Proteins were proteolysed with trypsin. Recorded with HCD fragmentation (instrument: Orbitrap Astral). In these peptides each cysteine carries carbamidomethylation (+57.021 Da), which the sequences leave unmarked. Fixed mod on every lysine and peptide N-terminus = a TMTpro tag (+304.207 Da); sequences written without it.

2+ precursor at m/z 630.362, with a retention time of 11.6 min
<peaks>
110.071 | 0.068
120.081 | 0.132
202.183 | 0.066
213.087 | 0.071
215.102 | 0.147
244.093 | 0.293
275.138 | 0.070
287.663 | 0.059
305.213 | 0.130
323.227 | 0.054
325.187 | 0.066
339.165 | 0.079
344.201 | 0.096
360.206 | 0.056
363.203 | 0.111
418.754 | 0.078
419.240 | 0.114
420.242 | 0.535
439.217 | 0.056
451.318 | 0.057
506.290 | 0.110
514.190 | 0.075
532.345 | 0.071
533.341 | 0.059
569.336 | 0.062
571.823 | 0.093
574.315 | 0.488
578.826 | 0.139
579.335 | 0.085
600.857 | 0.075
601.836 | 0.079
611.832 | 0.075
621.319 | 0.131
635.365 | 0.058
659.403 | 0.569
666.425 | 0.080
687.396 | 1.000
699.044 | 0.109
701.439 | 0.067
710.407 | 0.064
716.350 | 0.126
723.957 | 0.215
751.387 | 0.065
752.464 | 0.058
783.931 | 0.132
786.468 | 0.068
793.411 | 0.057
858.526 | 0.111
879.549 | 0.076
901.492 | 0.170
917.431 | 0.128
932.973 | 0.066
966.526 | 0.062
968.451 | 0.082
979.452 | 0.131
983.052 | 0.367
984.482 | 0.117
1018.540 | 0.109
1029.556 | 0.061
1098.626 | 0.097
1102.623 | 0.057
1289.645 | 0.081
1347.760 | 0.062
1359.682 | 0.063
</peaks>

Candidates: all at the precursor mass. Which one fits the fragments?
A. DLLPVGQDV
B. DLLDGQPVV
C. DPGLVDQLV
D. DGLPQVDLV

Option C.

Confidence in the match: 0.98
Explained peaks: 420.242 b1; 574.315 b3; 687.396 b4; 786.468 b5; 901.492 b6; 1029.556 b7; 659.403 a4; 305.213 whole tag